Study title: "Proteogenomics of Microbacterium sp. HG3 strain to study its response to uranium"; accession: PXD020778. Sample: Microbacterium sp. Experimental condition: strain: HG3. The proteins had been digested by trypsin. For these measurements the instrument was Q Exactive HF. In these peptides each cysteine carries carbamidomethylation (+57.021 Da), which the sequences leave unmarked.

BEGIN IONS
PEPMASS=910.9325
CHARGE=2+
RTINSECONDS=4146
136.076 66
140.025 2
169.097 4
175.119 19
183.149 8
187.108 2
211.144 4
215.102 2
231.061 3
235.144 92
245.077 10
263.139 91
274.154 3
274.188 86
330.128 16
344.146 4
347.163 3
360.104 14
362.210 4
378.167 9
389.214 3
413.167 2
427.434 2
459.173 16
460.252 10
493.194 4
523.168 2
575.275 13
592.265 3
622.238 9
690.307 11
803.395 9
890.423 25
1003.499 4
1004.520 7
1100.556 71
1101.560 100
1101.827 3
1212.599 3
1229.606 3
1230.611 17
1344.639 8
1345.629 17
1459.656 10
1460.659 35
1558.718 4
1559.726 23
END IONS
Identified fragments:
- 136.08: imm. Y
- 175.12: y1
- 183.15: int. PI-CO
- 187.11: int. VD-CO
- 211.14: int. PI
- 215.10: int. VD
- 231.06: int. DD
- 235.14: a2
- 245.08: int. DE
- 263.14: b2
- 274.19: y2
- 330.13: int. VDD
- 344.15: int. LDD
- 360.10: int. DDE
- 362.21: b3
- 378.17: int. YVD
- 389.21: y3
- 459.17: int. VDDE
- 460.25: y4
- 493.19: int. YVDD
- 575.28: y5
- 592.27: b5
- 690.31: y6
- 803.40: y7
- 890.42: y8
- 1003.50: y9
- 1100.56: y10
- 1229.61: y11
- 1344.64: y12
- 1459.66: y13
- 1558.72: y14
Top candidate: VYVDDEPISLDDADVR
Probability correct: 0.99
Mods: none | Formula: C78H121N19O31 | Calculated mass: 1819.8476 Da | Precursor error: +1.6 ppm | Share of listed intensity explained: 73% | Bonds covered: 14 of 15 | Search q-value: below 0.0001 | Neutral mass: 1819.850 Da | Order not shown by the fragments: V1-Y2